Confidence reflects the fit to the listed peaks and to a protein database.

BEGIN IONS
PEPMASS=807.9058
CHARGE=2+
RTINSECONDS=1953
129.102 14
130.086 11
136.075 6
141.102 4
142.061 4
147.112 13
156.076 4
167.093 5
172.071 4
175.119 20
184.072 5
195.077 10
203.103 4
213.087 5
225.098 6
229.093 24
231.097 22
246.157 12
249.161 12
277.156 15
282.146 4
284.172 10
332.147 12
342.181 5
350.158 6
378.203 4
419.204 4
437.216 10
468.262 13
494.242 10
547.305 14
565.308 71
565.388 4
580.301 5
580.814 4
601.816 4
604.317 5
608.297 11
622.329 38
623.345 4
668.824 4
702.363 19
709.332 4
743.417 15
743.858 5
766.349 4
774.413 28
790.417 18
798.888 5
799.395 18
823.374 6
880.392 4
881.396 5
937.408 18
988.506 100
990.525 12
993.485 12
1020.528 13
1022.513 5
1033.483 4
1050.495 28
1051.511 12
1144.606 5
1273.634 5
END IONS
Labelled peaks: 147.112 is y1, 284.172 is y2, 468.262 is y4, 565.308 is y5, 1144.606 is y10, 1273.634 is y11, 229.093 is b2, 342.181 is b3, 823.374 is b7, 937.408 is b8, 1050.495 is b9, 129.102 is y1-H2O, 130.086 is y1-NH3, 547.305 is y5-H2O, 774.413 is y7-H2O, 1033.483 is b9-NH3, 798.888 is parent-H2O^2, 799.395 is parent-NH3^2, 282.146 is PPS internal, 419.204 is PPSH internal
Peptide candidates:
1) [+57.0215]-GNIETNHNLPPSHK, 0.65
2) other, 0.35
Observed mass: 1613.797 Da

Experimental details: In terms of species, the sample is from Mus musculus. Proteolysis: trypsin. Precursors were fragmented using HCD; instrument: Q Exactive Plus.